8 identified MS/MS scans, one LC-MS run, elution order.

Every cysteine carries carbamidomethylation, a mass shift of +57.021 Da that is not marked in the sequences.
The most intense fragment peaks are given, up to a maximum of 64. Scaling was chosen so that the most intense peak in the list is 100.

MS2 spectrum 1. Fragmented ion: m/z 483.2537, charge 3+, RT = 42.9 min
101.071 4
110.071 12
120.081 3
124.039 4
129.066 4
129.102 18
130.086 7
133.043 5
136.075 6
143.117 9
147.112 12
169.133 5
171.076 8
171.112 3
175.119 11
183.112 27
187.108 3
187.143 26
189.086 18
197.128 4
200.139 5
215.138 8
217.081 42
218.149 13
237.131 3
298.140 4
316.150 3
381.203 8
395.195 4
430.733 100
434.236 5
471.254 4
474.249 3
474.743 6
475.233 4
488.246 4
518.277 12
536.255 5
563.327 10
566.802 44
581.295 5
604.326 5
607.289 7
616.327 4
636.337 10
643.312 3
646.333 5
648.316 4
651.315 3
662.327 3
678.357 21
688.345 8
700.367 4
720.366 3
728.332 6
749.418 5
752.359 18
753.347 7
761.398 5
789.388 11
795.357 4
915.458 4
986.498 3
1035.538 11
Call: TDVPPSKENYVAK (90%)
Modifications: none
Theoretical neutral mass: 1446.7355 Da
Bond coverage: 5 of 12
Assigned peaks: 129.102 (y1-H2O), 130.086 (y1-NH3), 136.075 (imm. Y), 147.112 (y1), 189.086 (a2), 200.139 (y2-H2O), 217.081 (b2), 218.149 (y2), 298.140 (b3-H2O), 316.150 (b3), 395.195 (b4-H2O), 518.277 (y9++), 566.802 (y10++), 607.289 (b11-NH3++), 651.315 (b12++), 1035.538 (y9)

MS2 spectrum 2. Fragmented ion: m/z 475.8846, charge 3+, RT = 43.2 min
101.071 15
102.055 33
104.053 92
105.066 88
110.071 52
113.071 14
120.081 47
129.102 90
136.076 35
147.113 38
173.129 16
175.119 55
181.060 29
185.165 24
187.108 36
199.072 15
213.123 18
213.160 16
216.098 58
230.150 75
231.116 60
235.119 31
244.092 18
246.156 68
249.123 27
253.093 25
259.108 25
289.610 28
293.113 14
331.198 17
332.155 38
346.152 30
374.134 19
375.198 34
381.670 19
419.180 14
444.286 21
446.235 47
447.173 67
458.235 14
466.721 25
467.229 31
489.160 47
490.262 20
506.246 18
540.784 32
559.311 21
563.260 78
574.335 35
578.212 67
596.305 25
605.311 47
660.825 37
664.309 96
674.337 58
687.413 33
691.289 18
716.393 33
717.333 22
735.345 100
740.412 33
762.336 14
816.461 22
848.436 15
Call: DHGHMLATGMEAR (99%)
Modifications: none
Theoretical neutral mass: 1424.6289 Da
Bond coverage: 9 of 12
Assigned peaks: 102.055 (imm. E), 104.053 (imm. M), 110.071 (imm. H), 175.119 (y1), 246.156 (y2), 253.093 (b2), 289.610 (b5++), 346.152 (b6++), 375.198 (y3), 381.670 (b7++), 419.180 (a4), 447.173 (b4), 563.260 (y5), 578.212 (b5), 664.309 (y6), 717.333 (y7-H2O), 735.345 (y7), 762.336 (b7), 848.436 (y8)

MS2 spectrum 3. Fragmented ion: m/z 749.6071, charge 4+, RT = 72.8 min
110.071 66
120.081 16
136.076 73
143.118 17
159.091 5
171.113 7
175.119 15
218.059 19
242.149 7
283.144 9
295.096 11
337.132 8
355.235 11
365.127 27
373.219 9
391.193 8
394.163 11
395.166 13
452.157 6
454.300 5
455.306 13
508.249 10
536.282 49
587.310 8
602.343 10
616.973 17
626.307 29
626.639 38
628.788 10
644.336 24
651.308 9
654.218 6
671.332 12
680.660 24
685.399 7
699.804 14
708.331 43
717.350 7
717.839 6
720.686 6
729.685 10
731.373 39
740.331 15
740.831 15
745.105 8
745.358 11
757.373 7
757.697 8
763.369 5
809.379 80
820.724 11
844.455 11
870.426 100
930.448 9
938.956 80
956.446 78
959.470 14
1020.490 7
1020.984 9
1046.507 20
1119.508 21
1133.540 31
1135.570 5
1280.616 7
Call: AVGGEDRNPVRPQFTDHYFTGDYPTR (90%)
Modifications: none
Theoretical neutral mass: 2994.4009 Da
Bond coverage: 10 of 25
Assigned peaks: 110.071 (imm. H), 120.081 (imm. F), 136.076 (imm. Y), 143.118 (a2), 171.113 (b2), 175.119 (y1), 373.219 (y3), 536.282 (y4), 626.307 (b17+++), 626.639 (b17+++ iso1), 628.788 (y10++), 651.308 (y5), 680.660 (b18+++), 708.331 (y6), 729.685 (b19+++), 745.105 (p-H2O++++), 745.358 (p-NH3++++), 763.369 (b20+++), 809.379 (y7), 820.724 (b22+++), 870.426 (b16++), 930.448 (b17-NH3++), 938.956 (b17++), 956.446 (y8), 1020.490 (b18++), 1020.984 (b18++ iso1), 1119.508 (y9)
Probable co-eluting peptide: CGFSSDLSGPVTDR (2+, m/z 749.34): 218.059 (b2), 365.127 (b3), 391.193 (y3), 452.157 (b4), 644.336 (y6), 654.218 (b6), 731.373 (y7), 844.455 (y8), 1046.507 (y10), 1133.540 (y11), 1280.616 (y12)

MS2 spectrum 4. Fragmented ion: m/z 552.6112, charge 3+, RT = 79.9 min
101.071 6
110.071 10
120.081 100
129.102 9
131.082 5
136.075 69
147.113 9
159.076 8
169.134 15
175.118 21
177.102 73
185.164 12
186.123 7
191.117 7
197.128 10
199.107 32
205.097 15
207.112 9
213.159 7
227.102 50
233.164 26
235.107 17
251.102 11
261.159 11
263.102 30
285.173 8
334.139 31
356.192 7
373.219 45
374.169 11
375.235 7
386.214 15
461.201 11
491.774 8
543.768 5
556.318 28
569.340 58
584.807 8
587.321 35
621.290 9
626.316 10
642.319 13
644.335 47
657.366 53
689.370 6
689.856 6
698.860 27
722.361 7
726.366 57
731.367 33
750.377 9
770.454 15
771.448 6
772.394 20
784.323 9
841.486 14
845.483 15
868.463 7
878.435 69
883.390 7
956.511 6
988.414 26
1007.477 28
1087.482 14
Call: GFYDYRGEVPVPTR (90%)
Modifications: none
Theoretical neutral mass: 1654.8104 Da
Bond coverage: 6 of 13
Assigned peaks: 120.081 (imm. F), 136.075 (imm. Y), 175.118 (y1), 177.102 (a2), 205.097 (b2), 285.173 (y5++), 356.192 (y3-NH3), 373.219 (y3), 569.340 (y5), 587.321 (y10++), 726.366 (y12++), 988.414 (b8), 1087.482 (b9)

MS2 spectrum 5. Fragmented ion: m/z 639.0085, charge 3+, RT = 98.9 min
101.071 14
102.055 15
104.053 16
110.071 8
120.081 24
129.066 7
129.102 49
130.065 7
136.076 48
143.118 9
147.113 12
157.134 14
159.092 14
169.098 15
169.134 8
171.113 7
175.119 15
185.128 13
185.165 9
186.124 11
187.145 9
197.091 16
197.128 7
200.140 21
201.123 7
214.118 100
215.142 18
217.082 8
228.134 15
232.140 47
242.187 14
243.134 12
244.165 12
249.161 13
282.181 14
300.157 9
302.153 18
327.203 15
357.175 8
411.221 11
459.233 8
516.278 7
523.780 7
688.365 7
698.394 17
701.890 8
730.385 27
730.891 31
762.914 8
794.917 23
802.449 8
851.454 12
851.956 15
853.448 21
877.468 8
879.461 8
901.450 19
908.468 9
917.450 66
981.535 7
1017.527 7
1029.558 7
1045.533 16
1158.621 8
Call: VNLEGMILKPNM(ox)VIDGR (99%)
Modifications: oxidation on M12
Theoretical neutral mass: 1914.0067 Da
Bond coverage: 10 of 16
Assigned peaks: 102.055 (imm. E), 104.053 (imm. M), 175.119 (y1), 186.124 (a2), 197.091 (b2-NH3), 200.140 (int NL-CO), 214.118 (b2), 228.134 (int NL), 232.140 (y2), 242.187 (int LK), 243.134 (int LE), 300.157 (int LEG), 302.153 (int GMI), 327.203 (b3), 357.175 (int NLE), 459.233 (y8++), 698.394 (y13-CH4SO++), 701.890 (y12++), 730.385 (y13++), 730.891 (y13++ iso1), 762.914 (y14-CH4SO++), 794.917 (y14++), 851.454 (y15++), 851.956 (y15++ iso1), 853.448 (b8-NH3), 908.468 (y16++), 917.450 (y8), 981.535 (b9-NH3), 1045.533 (y9), 1158.621 (y10)

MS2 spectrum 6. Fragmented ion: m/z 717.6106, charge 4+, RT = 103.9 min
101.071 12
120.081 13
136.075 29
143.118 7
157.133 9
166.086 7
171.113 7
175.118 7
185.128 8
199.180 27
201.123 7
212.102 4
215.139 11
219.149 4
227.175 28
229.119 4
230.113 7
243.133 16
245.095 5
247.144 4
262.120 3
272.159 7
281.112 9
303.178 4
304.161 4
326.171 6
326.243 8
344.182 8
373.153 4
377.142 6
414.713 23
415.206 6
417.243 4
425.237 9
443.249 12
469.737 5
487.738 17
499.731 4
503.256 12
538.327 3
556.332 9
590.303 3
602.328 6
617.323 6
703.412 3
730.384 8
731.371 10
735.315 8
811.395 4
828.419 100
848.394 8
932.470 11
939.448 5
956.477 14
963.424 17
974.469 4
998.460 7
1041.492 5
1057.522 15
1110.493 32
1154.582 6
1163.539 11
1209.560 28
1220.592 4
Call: ALIDQGVDILTQHTDTTAPM(ox)QVAEQR (90%)
Modifications: oxidation on M20
Theoretical neutral mass: 2866.4131 Da
Bond coverage: 7 of 25
Assigned peaks: 101.071 (imm. Q), 157.133 (a2), 175.118 (y1), 185.128 (b2), 303.178 (y2), 487.738 (y8++), 503.256 (y4), 602.328 (y5), 730.384 (y6), 974.469 (y8)
Probable co-eluting peptide: IETVIFNDYTQPNEALER (3+, m/z 718.02): 243.133 (b2), 304.161 (y2), 344.182 (b3), 417.243 (y3), 443.249 (b4), 556.332 (b5), 617.323 (y5), 731.371 (y6), 828.419 (y7), 932.470 (b8), 956.477 (y8), 1057.522 (y9), 1220.592 (y10)

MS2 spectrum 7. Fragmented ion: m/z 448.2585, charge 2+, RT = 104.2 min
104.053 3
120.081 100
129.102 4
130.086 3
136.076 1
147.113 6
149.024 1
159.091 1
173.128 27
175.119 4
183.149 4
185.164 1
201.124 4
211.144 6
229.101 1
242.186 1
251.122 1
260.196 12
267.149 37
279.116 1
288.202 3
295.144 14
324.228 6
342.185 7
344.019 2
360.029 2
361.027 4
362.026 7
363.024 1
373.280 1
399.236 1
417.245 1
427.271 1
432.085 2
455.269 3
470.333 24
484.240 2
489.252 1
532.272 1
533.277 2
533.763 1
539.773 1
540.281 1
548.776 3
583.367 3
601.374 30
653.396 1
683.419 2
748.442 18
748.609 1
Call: FFMPILK (99%)
Modifications: none
Theoretical neutral mass: 894.5037 Da
Bond coverage: 6 of 6
Assigned peaks: 104.053 (imm. M), 120.081 (imm. F), 129.102 (y1-H2O), 130.086 (y1-NH3), 147.113 (y1), 183.149 (int PI-CO), 211.144 (int PI), 229.101 (int MP), 242.186 (y2-H2O), 251.122 (int FM-CO), 260.196 (y2), 267.149 (a2), 279.116 (int FM), 295.144 (b2), 324.228 (int PIL), 342.185 (int MPI), 373.280 (y3), 455.269 (int MPIL), 470.333 (y4), 489.252 (int FMPI), 601.374 (y5), 748.442 (y6)

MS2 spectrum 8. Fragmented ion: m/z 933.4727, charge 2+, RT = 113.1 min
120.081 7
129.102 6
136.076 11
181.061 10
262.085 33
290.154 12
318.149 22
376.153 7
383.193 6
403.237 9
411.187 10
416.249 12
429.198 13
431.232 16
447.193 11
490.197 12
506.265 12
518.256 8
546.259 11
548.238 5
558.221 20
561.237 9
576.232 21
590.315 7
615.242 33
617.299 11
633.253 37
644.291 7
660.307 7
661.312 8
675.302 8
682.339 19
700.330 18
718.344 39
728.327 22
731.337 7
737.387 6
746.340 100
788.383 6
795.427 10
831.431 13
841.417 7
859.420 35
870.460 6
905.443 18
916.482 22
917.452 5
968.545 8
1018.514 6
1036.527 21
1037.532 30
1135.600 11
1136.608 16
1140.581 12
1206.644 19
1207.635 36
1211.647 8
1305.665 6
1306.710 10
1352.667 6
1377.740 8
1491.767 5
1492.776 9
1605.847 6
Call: NM(ox)LDAVAVGELFSSPTAK (99%)
Modifications: oxidation on M2
Theoretical neutral mass: 1864.9241 Da
Bond coverage: 10 of 17
Assigned peaks: 120.081 (imm. F), 129.102 (y1-H2O), 262.085 (b2), 416.249 (y4), 490.197 (b4), 561.237 (b5), 590.315 (y6), 660.307 (b6), 731.337 (b7), 737.387 (y7), 1018.514 (y10-H2O), 1036.527 (y10), 1135.600 (y11), 1136.608 (y11 iso1), 1206.644 (y12), 1491.767 (y15), 1492.776 (y15 iso1)

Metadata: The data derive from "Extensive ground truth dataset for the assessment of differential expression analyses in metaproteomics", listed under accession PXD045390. Digest: trypsin. Which instrument and fragmentation? Orbitrap Exploris 480 and HCD.